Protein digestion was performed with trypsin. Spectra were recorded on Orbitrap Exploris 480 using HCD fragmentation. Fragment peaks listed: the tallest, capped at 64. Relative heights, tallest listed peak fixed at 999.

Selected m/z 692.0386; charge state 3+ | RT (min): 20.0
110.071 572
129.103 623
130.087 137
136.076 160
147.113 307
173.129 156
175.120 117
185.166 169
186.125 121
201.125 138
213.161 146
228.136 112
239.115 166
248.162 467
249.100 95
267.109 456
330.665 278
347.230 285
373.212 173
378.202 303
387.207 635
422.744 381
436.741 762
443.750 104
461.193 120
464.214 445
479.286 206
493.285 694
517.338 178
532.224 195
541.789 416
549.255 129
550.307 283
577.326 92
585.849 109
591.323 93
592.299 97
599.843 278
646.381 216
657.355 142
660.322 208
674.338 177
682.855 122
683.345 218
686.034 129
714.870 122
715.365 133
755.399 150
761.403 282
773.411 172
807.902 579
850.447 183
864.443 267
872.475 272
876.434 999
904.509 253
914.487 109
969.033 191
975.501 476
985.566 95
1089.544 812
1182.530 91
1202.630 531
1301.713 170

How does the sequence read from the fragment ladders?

With m/z 692.0386 and charge 3+, the precursor has a neutral mass of 2073.094 Da.

y ions in order from the C-terminus, measured from water plus a proton (19.018):
y1 147.113: +128.095 = K
y2 248.162: +101.049 = T
y3 347.230: +99.068 = V
y5 517.338: +170.108 = a gap (could be A + V, or G + L/I, in either order)
y6 646.381: +129.043 = E
y7 761.403: +115.022 = D
y8 876.434: +115.031 = D
y9 975.501: +99.067 = V
y10 1089.544: +114.043 = N
y11 1202.630: +113.086 = L/I
y12 1301.713: +99.083 = V
MH+ exceeds the last y ion by 772.39, corresponding to a gap, not read here

b series from the N-terminal end, starting value H+ (1.007):
b2 267.109: +266.102 = a gap (could be E + H, in either order)
b4 461.193: +194.084 = a gap (could be G + H, in either order)
b5 532.224: +71.031 = A
b6 660.322: +128.098 = K
b7 773.411: +113.089 = L/I
b8 872.475: +99.064 = V
b9 985.566: +113.091 = L/I

These singly charged ions give only part of the sequence: [gap 266.102][gap 194.084]AKLVLNVDDE[gap 170.108]VTK. Mass does not tell L from I, so L stands for either.

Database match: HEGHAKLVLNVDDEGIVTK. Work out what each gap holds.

HE accounts for the 266.102 gap (calc. 266.102).
GH accounts for the 194.084 gap (calc. 194.080).
GI accounts for the 170.108 gap (calc. 170.106).
Total: 2073.085 Da calculated, 2073.094 Da from the precursor.

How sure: 99%
Explained peaks: [(110.071, "imm. H"), (129.103, "y1-H2O"), (130.087, "y1-NH3"), (147.113, "y1"), (173.129, "int(VT-CO)"), (185.166, "int(LV-CO)"), (201.125, "int(VT)"), (213.161, "int(LV)"), (228.136, "int(LN)"), (239.115, "a2"), (248.162, "y2"), (249.100, "b2-H2O"), (267.109, "b2"), (330.665, "b6++"), (347.230, "y3"), (378.202, "b7-H2O++"), (387.207, "b7++"), (436.741, "b8++"), (461.193, "b4"), (493.285, "b9++"), (517.338, "y5"), (532.224, "b5"), (541.789, "b10-NH3++"), (550.307, "b10++"), (591.323, "b11-NH3++"), (599.843, "b11++"), (646.381, "y6"), (657.355, "b12++"), (660.322, "b6"), (686.034, "p-H2O+++"), (714.870, "b13++"), (715.365, "b13++ M+1"), (755.399, "b7-H2O"), (761.403, "y7"), (773.411, "b7"), (807.902, "b15++"), (864.443, "b16++"), (872.475, "b8"), (876.434, "y8"), (904.509, "y17++"), (969.033, "y18++"), (975.501, "y9"), (985.566, "b9"), (1089.544, "y10"), (1202.630, "y11"), (1301.713, "y12")]